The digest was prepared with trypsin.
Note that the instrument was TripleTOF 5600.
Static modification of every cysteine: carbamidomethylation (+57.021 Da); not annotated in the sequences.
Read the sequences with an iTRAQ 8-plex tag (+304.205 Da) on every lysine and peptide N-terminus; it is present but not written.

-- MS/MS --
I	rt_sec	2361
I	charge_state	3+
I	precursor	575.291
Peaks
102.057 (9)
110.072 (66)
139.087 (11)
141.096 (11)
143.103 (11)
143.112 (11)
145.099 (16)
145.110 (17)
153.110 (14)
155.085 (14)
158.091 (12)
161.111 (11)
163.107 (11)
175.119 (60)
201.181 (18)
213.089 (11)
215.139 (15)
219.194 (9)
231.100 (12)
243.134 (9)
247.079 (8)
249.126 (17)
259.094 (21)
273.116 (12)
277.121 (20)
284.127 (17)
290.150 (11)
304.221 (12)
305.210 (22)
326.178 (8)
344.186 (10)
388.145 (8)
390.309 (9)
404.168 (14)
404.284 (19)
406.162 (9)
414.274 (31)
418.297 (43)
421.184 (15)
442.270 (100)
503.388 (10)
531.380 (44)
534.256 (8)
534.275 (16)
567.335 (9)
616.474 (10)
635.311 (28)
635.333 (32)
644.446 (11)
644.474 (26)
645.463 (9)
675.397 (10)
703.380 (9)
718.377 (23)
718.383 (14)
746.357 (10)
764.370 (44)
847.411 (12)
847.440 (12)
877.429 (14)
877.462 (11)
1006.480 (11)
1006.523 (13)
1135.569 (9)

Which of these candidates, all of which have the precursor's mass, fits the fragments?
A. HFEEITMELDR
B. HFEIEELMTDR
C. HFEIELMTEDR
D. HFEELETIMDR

(D)
Count the b and y ions that match: 8 for A, 7 for B, 6 for C and 11 for D.

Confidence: very strong
Fragment annotation: 110.07 -> Imm-H, 158.09 -> y1-NH3, 175.12 -> y1, 215.14 -> int. TI, 243.13 -> int. EL, 273.12 -> y2-NH3, 290.15 -> y2, 305.21 -> cleaved tag, 388.15 -> int. FEE-H2O, 404.17 -> y3-NH3, 406.16 -> int. FEE, 414.27 -> a1, 421.18 -> y3, 442.27 -> b1, 534.28 -> y4, 635.31 -> y5, 718.38 -> b3, 746.36 -> y6-H2O, 764.37 -> y6, 847.41 -> b4, 877.43 -> y7, 1006.48 -> y8